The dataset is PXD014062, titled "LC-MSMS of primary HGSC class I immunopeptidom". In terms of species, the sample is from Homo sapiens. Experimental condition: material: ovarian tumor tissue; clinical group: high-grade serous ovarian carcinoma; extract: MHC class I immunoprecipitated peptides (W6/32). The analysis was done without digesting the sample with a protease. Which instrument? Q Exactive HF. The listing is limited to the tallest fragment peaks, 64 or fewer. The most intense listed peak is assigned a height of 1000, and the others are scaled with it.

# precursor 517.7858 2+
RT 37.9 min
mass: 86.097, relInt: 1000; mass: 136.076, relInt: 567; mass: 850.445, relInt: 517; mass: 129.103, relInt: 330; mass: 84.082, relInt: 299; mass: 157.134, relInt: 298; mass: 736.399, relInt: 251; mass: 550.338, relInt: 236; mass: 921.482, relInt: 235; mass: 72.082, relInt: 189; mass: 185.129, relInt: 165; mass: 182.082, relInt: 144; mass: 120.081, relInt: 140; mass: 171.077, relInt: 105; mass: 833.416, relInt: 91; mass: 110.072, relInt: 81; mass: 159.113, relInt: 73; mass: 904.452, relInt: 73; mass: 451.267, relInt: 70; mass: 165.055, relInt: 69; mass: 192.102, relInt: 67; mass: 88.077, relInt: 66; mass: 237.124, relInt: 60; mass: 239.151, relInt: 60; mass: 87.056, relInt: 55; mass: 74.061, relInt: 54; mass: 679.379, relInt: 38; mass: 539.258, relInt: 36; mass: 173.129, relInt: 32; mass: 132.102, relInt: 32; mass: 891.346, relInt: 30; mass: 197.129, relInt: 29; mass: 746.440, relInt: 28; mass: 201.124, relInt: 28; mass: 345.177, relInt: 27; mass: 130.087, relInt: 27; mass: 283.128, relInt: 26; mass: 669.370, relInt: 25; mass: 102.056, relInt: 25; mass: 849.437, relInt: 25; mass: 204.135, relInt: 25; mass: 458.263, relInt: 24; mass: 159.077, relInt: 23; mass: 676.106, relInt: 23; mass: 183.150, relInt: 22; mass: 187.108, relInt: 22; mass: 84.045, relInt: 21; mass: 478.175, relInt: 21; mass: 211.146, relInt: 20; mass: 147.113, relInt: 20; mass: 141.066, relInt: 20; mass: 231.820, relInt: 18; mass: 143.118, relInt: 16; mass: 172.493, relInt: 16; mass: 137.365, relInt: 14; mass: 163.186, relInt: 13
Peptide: LANGEVRIY (prob. 0.99)
Mods: none | Molecular formula: C46H75N13O14 | Intensity explained: 66% | Protein's organism: Homo sapiens | Measured neutral mass: 1033.557 Da | Order not fixed by the main ion series: R7-I8
Annotation:
- 182.082: y1+
- 451.267: y3+
- 550.338: y4+
- 679.379: y5+
- 736.399: y6+
- 850.445: y7+
- 921.482: y8+
- 185.129: b2+
- 833.416: y7-NH3+
- 904.452: y8-NH3+
- 157.134: a2+
- 72.082: imm(V)
- 84.045: imm(E-H2O)
- 86.097: imm(L/I)
- 87.056: imm(N)
- 102.056: imm(E)
- 136.076: imm(Y)